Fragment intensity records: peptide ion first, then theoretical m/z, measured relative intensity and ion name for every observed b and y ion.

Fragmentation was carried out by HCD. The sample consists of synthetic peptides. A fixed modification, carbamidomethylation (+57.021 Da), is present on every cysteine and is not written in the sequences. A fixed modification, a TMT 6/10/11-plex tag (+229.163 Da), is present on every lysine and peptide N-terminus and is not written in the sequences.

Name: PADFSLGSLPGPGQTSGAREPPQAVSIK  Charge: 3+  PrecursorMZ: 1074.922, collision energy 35
1. [376.28,51] <y1>
2. [398.26,15] <b2>
3. [489.36,13] <y2>
4. [513.29,100] <b3>
5. [534.83,10] <y8++>
6. [576.39,33] <y3>
7. [660.36,19] <b4>
8. [675.46,8] <y4>
9. [677.41,3] <y10++>
10. [741.44,4] <y12++>
11. [746.50,8] <y5>
12. [747.39,27] <b5>
13. [784.95,3] <y13++>
14. [835.48,3] <y14++>
15. [860.47,18] <b6>
16. [874.56,2] <y6>
17. [899.50,2] <y15++>
18. [917.49,15] <b7>
19. [971.61,6] <y7>
20. [976.54,19] <y17++>
21. [1004.53,43] <b8>
22. [1005.05,6] <y18++>
23. [1013.53,9] <b19++>
24. [1053.58,89] <y19++>
25. [1068.66,44] <y8>
26. [1078.05,14] <b20++>
27. [1110.12,10] <y20++>
28. [1117.61,46] <b9>
29. [1126.58,2] <b21++>
30. [1153.64,7] <y21++>
31. [1182.15,18] <y22++>
32. [1197.70,5] <y9>
33. [1214.66,2] <b10>
34. [1238.69,8] <y23++>
35. [1271.68,8] <b11>
36. [1274.65,6] <b24++>
37. [1282.21,7] <y24++>
38. [1324.19,5] <b25++>
39. [1355.74,23] <y25++>
40. [1367.70,6] <b26++>
41. [1413.25,2] <y26++>
42. [1424.25,3] <b27++>
43. [1425.76,2] <b13>
44. [1481.86,2] <y12>

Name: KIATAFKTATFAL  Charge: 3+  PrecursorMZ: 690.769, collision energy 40
1. [132.10,39] <y1>
2. [203.14,42] <y2>
3. [294.22,77] <b1++>
4. [350.21,4] <y3>
5. [350.76,65] <b2++>
6. [386.28,100] <b3++>
7. [436.80,64] <b4++>
8. [472.32,57] <b5++>
9. [545.85,26] <b6++>
10. [587.43,38] <b1>
11. [700.51,13] <b2>
12. [724.48,28] <b7++>
13. [771.55,14] <b3>
14. [775.01,29] <b8++>
15. [810.53,25] <b9++>
16. [861.05,22] <b10++>
17. [872.60,13] <b4>
18. [934.58,9] <b11++>
19. [943.63,16] <b5>
20. [980.60,7] <y7>
21. [1090.70,14] <b6>
22. [1127.67,6] <y8>
23. [1198.70,4] <y9>
24. [1299.75,3] <y10>
25. [1370.79,3] <y11>

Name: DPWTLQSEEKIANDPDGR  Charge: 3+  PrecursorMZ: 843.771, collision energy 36
1. [175.12,24] <y1>
2. [232.14,90] <y2>
3. [345.20,70] <b1>
4. [442.25,4] <b2>
5. [444.22,100] <y4>
6. [559.25,2] <y5>
7. [607.84,2] <y9++>
8. [628.33,6] <b3>
9. [672.36,2] <y10++>
10. [729.38,8] <b4>
11. [744.33,6] <y7>
12. [836.95,8] <b10++>
13. [842.46,6] <b5>
14. [857.41,4] <y8>
15. [893.49,4] <b11++>
16. [929.01,4] <b12++>
17. [951.49,6] <y15++>
18. [970.52,6] <b6>
19. [986.03,2] <b13++>
20. [1043.55,32] <b14++>
21. [1044.53,32] <y16++>
22. [1057.55,2] <b7>
23. [1093.06,12] <y17++>
24. [1149.59,8] <b16++>
25. [1178.10,12] <b17++>
26. [1315.64,2] <b9>

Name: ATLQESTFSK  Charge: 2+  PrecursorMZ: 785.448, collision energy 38
1. [301.21,83] <b1>
2. [376.28,56] <y1>
3. [402.26,100] <b2>
4. [463.31,62] <y2>
5. [515.34,57] <b3>
6. [610.38,39] <y3>
7. [643.40,61] <b4>
8. [711.42,30] <y4>
9. [772.44,49] <b5>
10. [798.46,55] <y5>
11. [859.47,25] <b6>
12. [927.50,39] <y6>
13. [960.52,20] <b7>
14. [1055.56,27] <y7>
15. [1107.59,11] <b8>
16. [1168.64,16] <y8>
17. [1194.62,9] <b9>
18. [1269.69,18] <y9>

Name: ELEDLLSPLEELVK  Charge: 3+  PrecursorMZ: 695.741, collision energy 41
1. [359.21,12] <b1>
2. [376.28,71] <y1>
3. [472.30,7] <b2>
4. [475.34,62] <y2>
5. [588.43,31] <y3>
6. [601.34,5] <b3>
7. [716.37,100] <b4>
8. [829.45,67] <b5>
9. [846.51,20] <y5>
10. [942.53,32] <b6>
11. [959.60,5] <y6>
12. [1029.57,26] <b7>
13. [1056.65,5] <y7>

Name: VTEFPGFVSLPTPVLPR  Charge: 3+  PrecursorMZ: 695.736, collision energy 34
1. [272.17,4] <y2>
2. [291.19,8] <y5++>
3. [329.24,2] <b1>
4. [385.26,2] <y3>
5. [390.24,5] <y7++>
6. [430.29,1] <b2>
7. [484.32,1] <y4>
8. [559.33,11] <b3>
9. [581.38,15] <y5>
10. [682.42,3] <y6>
11. [706.40,44] <b4>
12. [779.48,100] <y7>
13. [860.47,41] <b6>
14. [892.56,5] <y8>
15. [979.59,18] <y9>
16. [1007.54,18] <b7>
17. [1078.66,3] <y10>
18. [1106.61,3] <b8>
19. [1193.64,4] <b9>
20. [1306.72,1] <b10>

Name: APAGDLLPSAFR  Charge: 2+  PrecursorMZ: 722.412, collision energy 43
1. [175.12,57] <y1>
2. [301.21,100] <b1>
3. [322.19,8] <y2>
4. [393.22,7] <y3>
5. [398.26,5] <b2>
6. [469.30,6] <b3>
7. [480.26,5] <y4>
8. [526.32,4] <b4>
9. [572.31,1] <y11++>
10. [577.31,33] <y5>
11. [641.35,67] <b5>
12. [690.39,9] <y6>
13. [754.43,28] <b6>
14. [803.48,50] <y7>
15. [867.51,15] <b7>
16. [918.50,3] <y8>
17. [975.53,7] <y9>
18. [1046.56,7] <y10>
19. [1051.60,1] <b9>
20. [1143.62,32] <y11>

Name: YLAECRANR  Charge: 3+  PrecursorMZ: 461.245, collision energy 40
1. [175.12,53] <y1>
2. [258.65,4] <y4++>
3. [289.16,9] <y2>
4. [338.67,100] <y5++>
5. [360.20,36] <y3>
6. [393.23,70] <b1>
7. [438.71,9] <y7++>
8. [495.25,17] <y8++>
9. [506.32,73] <b2>
10. [511.77,14] <b6++>
11. [547.29,3] <b7++>
12. [577.35,53] <b3>
13. [604.31,19] <b8++>
14. [676.33,2] <y5>
15. [706.40,32] <b4>
16. [866.43,3] <b5>
17. [876.41,2] <y7>

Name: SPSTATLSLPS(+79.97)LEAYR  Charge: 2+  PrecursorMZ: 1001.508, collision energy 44
1. [175.12,81] <y1>
2. [317.20,100] <b1>
3. [338.18,11] <y2>
4. [409.22,56] <y3>
5. [501.29,19] <b3>
6. [538.26,6] <y4>
7. [602.33,24] <b4>
8. [651.35,15] <y5>
9. [673.37,29] <b5>
10. [774.42,32] <b6>
11. [887.50,16] <b7>
12. [974.54,27] <b8>
13. [1087.62,5] <b9>